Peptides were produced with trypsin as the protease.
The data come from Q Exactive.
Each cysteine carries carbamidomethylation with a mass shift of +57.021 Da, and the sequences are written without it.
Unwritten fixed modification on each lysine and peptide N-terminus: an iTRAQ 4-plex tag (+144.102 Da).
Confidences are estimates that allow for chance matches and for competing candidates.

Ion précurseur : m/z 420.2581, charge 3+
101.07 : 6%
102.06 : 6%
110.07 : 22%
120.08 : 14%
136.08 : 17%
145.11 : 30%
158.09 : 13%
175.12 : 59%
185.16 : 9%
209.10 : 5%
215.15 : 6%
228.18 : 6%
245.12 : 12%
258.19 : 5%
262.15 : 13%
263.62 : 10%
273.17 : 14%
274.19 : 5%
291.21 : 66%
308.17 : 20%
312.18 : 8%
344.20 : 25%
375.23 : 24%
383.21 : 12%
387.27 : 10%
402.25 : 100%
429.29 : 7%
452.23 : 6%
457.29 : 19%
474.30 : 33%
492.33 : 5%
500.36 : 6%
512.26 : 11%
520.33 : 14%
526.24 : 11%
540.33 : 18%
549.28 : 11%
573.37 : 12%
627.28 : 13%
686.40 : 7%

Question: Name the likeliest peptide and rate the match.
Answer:
- QAITQVVISR (prob. 99%)

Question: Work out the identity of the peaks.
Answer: 101.07 imm(Q) | 145.11 intact tag | 158.09 y1-NH3 | 175.12 y1 | 245.12 y2-NH3 | 262.15 y2 | 273.17 b1 | 344.20 b2 | 375.23 y3 | 429.29 a3 | 457.29 b3 | 474.30 y4 | 540.33 b4-H2O | 573.37 y5 | 686.40 b5